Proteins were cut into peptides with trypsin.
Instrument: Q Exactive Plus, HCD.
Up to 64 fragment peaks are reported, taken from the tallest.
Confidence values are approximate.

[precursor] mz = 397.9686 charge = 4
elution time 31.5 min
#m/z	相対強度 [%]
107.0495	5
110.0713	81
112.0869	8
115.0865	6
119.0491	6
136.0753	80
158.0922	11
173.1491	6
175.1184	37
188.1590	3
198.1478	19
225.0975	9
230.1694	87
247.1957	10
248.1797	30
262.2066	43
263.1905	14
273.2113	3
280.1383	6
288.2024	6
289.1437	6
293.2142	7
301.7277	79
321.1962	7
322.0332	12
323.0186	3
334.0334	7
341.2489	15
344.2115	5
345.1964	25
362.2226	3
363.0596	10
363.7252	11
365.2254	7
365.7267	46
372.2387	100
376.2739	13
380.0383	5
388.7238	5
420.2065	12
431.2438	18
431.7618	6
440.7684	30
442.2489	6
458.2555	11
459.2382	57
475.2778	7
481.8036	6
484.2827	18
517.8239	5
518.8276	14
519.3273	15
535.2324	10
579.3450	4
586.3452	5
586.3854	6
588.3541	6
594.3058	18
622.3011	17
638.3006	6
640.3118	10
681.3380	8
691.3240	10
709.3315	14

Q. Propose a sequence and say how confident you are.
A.
1. (+229.16)-DNYSHPNK(+229.16)R (prob. 0.99)

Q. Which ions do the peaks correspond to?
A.
ion	m/z
H immonium	110.07
R-NH3 immonium	112.09
Y immonium	136.08
y1-NH3	158.09
y1	175.12
internal SH	225.10
cleaved tag	230.17
b1	345.20
y4-NH3^2	363.73
y4^2	372.24
a2	431.24
y5^2	440.77
b2	459.24
y6-H2O^2	475.28
y6^2	484.28
a3	594.31
b3	622.30
a4	681.34
b4-H2O	691.32
b4	709.33

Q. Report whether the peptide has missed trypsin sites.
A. Number missed: 1, directly after K8.

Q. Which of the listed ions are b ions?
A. b1, b2, b3 and b4.

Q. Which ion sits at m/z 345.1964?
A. The identity of the m/z 345.1964 peak is b1: the first residue (D), charge 1+.

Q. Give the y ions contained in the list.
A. y1, y4, y5 and y6.